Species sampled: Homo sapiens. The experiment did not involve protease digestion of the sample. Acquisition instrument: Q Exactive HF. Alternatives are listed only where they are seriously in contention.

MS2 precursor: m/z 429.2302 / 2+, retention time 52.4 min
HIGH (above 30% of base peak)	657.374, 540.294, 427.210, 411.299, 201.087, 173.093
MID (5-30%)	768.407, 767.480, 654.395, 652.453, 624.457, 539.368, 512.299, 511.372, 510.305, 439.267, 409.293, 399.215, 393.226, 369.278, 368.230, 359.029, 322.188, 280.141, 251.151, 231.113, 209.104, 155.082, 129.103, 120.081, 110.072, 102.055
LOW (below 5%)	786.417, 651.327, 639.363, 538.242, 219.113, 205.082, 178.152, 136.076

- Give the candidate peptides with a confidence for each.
  * AEFAAHLV	99%

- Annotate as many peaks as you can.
  y3 = 368.230, y4 = 439.267, y5 = 510.305, y6 = 657.374, y7 = 786.417, b2 = 201.087, y7-H2O = 768.407, a2 = 173.093, int. AAH = 280.141, int. AHL = 322.188, int. AAHL = 393.226, int. FAAH = 427.210, imm(E) = 102.055, imm(H) = 110.072, imm(F) = 120.081

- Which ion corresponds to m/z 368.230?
  m/z 368.230 is due to y3, that is, the last 3 residues (HLV), charge 1+.

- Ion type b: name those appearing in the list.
  b2.

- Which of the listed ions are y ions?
  y3, y4, y5, y6 and y7.